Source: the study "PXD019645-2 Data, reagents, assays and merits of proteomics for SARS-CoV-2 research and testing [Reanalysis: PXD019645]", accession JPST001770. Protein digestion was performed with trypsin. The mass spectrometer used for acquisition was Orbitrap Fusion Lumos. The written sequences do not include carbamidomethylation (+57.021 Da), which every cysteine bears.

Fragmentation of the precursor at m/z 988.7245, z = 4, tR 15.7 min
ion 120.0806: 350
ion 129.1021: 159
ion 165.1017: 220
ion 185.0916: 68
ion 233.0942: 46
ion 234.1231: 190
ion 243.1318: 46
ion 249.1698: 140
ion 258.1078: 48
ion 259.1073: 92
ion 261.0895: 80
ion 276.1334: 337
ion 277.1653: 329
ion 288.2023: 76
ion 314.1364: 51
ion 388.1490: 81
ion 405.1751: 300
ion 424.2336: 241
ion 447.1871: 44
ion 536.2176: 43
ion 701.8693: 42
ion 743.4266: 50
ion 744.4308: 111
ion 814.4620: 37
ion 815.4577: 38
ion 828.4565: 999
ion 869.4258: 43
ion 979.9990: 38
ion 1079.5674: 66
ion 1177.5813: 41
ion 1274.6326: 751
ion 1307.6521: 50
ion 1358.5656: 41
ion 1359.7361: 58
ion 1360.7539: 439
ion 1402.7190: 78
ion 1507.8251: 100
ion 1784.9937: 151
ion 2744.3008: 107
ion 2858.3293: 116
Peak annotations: y2 +LR (288.2023), y7 (828.4565), y10 +SFD (1177.5813), y11 +P (1274.6326), y12 +K (1402.7190), y12²⁺ (701.8693), y23 (2744.3008), b2 +FQ (276.1334), b3 +E (405.1751), b4 +M (536.2176), b2-NH3 (259.1073), b3-NH3 (388.1490), int(PS) (185.0916), int(EM-CO) (233.0942), int(IE) (243.1318), int(QE) (258.1078), int(EM) (261.0895), int(PSFD) (447.1871), imm F (120.0806)
Suggested sequence: FQEMIETTLDMDQVENHEFLVKPSFDPNLSELR
Estimated confidence: 0.90
Modified residues: none; Chemical formula: C174H267N43O58S2; Monoisotopic mass: 3950.8707 Da; Share of listed intensity explained: 58%; Bonds covered: 9 of 32; Observed mass: 3950.869 Da